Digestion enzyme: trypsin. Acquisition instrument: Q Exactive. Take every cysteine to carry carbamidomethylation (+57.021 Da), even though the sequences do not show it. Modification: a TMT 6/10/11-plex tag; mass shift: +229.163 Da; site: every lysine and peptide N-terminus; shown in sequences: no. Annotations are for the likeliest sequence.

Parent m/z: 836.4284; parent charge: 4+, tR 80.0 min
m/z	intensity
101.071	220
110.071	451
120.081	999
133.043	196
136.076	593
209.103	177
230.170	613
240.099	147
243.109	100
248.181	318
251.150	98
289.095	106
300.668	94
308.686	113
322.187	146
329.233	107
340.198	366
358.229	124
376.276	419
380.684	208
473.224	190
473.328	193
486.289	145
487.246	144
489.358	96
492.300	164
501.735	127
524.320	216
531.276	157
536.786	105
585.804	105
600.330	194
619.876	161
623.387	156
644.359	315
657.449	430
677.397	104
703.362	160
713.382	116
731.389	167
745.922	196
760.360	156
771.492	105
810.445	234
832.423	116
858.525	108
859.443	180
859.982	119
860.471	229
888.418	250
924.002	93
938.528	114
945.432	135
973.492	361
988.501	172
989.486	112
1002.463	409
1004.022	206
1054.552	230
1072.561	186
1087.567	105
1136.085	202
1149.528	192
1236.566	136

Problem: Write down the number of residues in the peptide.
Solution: Peptide length = 21 residues.

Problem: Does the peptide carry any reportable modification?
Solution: Yes, it carries deamidation on N15.

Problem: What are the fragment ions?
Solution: 376.276 -> y1 +K | 619.876 -> y6 2+ | 677.397 -> y7 2+ +N[Deamidated] | 745.922 -> y8 2+ +H | 810.445 -> y9 2+ +E | 859.982 -> y10 2+ +V | 924.002 -> y11 2+ +Q | 1004.022 -> y12 2+ +C | 1054.552 -> y13 2+ +T | 703.362 -> y13 3+ | 1136.085 -> y14 2+ +Y | 531.276 -> b2 +DW | 644.359 -> b3 +L | 731.389 -> b4 +S | 859.443 -> b5 +Q | 973.492 -> b6 +N | 1072.561 -> b7 +V | 713.382 -> b4-H2O | 243.109 -> internal-QN | 289.095 -> internal-CQ | 101.071 -> Q immonium | 110.071 -> H immonium | 120.081 -> F immonium | 133.043 -> C(cam) immonium | 136.076 -> Y immonium | 230.170 -> cleaved tag

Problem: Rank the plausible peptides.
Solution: {"DWLSQNVYTCQVEHN[Deamidated]KETFQK": "very likely, 95%"}

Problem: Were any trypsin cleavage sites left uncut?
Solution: 1, namely after K16.

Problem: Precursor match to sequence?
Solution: The calculated m/z is 836.4313, so the error is -3.4 ppm.